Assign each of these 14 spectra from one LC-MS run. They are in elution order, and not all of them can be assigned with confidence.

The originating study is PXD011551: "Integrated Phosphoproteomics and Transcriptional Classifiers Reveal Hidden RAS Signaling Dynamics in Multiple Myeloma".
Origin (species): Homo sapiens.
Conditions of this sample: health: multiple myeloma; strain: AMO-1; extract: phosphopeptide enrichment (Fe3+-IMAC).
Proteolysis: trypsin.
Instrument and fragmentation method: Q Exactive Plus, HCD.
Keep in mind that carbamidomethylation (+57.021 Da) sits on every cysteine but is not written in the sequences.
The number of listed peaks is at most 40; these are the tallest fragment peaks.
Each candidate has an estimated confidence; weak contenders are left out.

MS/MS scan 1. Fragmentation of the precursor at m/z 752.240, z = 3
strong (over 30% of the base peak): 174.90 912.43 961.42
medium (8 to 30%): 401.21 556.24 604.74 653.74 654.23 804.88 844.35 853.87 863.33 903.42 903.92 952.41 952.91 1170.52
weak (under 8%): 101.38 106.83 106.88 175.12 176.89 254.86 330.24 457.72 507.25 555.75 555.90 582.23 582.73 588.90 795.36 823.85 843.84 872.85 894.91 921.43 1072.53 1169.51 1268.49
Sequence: no confident match

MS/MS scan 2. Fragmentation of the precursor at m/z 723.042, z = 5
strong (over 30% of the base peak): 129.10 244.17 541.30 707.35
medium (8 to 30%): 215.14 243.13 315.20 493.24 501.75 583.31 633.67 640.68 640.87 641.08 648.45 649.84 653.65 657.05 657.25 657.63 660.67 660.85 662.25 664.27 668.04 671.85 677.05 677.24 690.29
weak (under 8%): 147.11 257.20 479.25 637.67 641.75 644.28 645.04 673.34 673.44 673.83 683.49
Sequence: no confident match

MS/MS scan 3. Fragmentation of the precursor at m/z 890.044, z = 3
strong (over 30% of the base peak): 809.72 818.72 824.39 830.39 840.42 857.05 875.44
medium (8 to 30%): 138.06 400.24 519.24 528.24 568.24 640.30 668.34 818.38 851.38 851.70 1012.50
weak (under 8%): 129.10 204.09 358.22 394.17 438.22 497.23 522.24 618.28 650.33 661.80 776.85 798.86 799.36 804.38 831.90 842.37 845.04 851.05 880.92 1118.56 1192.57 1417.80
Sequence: not identified

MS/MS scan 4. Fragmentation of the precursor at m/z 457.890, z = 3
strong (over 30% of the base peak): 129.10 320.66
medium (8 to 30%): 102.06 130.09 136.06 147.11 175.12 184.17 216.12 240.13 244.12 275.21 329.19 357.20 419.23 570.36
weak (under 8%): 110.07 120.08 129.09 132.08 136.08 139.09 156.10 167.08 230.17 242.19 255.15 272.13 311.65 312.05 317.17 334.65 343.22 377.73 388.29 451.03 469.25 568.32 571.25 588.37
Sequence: EKDFS[Phospho]PEALKK - confident
Monoisotopic mass: 1370.6483 Da | Share of listed intensity explained: 42%
Matched peaks:
102.06 a1
120.08 Imm-F
129.10 y1-18
130.09 y1-17
147.11 y1
230.17 y4^2
240.13 b2-18
275.21 y2
343.22 y6^2
377.73 y7-98^2
388.29 y3
570.36 y5-18
588.37 y5

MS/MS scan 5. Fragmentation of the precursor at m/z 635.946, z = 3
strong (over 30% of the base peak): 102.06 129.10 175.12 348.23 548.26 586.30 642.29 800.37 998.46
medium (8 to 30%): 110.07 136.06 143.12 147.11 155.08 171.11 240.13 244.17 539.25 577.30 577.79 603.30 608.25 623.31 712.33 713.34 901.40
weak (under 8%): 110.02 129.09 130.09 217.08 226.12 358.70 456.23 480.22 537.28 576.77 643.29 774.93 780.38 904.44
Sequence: unassigned

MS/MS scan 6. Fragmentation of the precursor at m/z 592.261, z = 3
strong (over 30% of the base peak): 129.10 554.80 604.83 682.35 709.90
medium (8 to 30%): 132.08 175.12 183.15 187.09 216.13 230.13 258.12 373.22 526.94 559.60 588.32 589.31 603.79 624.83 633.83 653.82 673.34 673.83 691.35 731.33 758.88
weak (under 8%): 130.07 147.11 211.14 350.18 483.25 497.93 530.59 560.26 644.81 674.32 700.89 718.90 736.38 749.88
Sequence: no peptide assigned

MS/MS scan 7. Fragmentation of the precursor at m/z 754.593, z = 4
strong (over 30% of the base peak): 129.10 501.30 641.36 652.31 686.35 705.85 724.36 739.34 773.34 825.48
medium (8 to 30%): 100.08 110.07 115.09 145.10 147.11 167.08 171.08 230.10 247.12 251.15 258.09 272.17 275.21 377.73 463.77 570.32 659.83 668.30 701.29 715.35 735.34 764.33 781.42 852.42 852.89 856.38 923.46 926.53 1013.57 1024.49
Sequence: unknown

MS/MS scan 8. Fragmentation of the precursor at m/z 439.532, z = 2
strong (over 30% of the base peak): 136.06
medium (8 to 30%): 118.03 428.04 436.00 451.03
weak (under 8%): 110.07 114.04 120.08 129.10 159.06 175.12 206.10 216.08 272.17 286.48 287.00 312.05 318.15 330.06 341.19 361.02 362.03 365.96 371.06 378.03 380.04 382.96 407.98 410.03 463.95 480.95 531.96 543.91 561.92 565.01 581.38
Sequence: no reliable match

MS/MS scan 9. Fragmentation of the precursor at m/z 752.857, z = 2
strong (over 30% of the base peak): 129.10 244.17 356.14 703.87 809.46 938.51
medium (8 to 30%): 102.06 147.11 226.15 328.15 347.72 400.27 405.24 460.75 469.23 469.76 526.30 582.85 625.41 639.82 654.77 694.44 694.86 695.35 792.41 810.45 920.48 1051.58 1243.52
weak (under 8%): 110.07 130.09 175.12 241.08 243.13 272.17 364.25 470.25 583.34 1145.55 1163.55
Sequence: unknown

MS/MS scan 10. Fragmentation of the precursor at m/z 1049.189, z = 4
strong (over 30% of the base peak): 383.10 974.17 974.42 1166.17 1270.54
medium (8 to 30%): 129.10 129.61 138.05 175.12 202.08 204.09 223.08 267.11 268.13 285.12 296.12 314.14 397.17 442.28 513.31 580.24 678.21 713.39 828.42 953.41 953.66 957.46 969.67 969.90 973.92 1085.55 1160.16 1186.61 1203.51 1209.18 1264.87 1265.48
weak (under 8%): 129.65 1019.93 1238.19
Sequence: no peptide assigned

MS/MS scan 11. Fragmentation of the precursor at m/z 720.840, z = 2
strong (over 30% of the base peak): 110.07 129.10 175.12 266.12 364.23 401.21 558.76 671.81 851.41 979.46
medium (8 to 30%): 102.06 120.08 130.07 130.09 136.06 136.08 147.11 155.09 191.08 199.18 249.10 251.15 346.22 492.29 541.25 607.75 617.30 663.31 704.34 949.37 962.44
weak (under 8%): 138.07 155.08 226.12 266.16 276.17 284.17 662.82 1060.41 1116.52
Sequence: LLHQFSFS[Phospho]PER - fairly confident
Monoisotopic mass: 1439.6599 Da | Share of listed intensity explained: 64%
Matched peaks:
102.06 Imm-E
110.07 Imm-H
120.08 Imm-F
175.12 y1
199.18 a2
251.15 LH internal
266.12 HQ internal
346.22 b3-18
364.23 b3
401.21 y3
492.29 b4
558.76 y9-98^2
607.75 y9^2
617.30 y5-98
704.34 y6-98
851.41 y7-98
979.46 y8-98
1060.41 y8-17
1116.52 y9-98

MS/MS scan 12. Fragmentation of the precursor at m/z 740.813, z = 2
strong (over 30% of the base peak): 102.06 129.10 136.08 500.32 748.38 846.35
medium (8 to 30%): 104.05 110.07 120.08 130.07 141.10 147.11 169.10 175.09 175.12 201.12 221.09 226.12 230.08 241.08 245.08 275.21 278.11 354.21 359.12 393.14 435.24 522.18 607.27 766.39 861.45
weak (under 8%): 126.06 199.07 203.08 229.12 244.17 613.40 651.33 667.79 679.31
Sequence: YGGDEIPFS[Phospho]PYR - fairly confident
Monoisotopic mass: 1479.6072 Da | Share of listed intensity explained: 56%
Matched peaks:
102.06 Imm-E
120.08 Imm-F
136.08 Imm-Y
175.12 y1
203.08 b2-18
221.09 b2
230.08 GGD internal
245.08 DE internal
278.11 b3
359.12 GGDE internal
393.14 b4
435.24 y3
522.18 b5
651.33 y5-98
748.38 y6-98
846.35 y6
861.45 y7-98

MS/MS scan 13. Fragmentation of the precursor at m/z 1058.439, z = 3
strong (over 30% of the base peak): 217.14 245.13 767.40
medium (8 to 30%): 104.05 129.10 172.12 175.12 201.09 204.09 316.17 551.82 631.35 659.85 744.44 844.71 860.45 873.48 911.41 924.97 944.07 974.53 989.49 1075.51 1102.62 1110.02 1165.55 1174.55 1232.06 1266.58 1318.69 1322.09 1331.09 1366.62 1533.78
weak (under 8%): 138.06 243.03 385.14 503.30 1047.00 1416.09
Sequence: not identified

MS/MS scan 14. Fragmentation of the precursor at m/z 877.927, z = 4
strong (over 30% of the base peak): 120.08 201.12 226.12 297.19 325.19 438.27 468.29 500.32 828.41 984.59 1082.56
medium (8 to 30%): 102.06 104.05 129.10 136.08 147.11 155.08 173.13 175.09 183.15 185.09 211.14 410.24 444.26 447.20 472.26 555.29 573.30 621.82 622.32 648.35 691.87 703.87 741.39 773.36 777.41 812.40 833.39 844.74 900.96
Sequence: no peptide assigned